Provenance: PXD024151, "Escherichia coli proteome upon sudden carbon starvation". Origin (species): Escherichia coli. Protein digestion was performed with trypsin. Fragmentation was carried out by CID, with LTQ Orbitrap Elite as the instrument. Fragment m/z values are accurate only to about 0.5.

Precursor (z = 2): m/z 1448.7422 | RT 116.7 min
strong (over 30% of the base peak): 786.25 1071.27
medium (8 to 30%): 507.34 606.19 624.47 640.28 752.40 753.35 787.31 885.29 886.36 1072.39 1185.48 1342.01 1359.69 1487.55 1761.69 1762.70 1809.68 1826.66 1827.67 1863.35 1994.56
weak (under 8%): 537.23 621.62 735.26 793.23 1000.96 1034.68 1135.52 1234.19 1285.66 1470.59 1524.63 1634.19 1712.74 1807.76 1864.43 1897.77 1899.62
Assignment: SQPVLVQPGQTGAM(+15.99)NSTLWVGPEIQDK
Posterior probability: 90%
Elemental formula: C126H202N34O42S | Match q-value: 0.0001 | Source protein: Membrane protein insertase YidC (yidC, P65625) | Species: Escherichia coli | Observed mass: 2895.470 Da | Order taken from the database: S1-V6, P8-Q10, G12-N15, G21-K27
Explained peaks: 507.34 = b_5-H2O | 606.19 = b_6-H2O | 624.47 = b_6 | 735.26 = b_7-NH3 | 752.40 = b_7 | 786.25 = y_7 | 787.31 = y_7 M+1 | 885.29 = y_8 | 886.36 = y_8 M+1 | 1034.68 = b_10 | 1071.27 = y_9 | 1072.39 = y_9 M+1 | 1135.52 = b_11 | 1234.19 = y_23-H2O++ | 1285.66 = y_11 | 1524.63 = b_15 | 1712.74 = b_17 | 1761.69 = y_16 | 1762.70 = y_16 M+1 | 1807.76 = b_18-H2O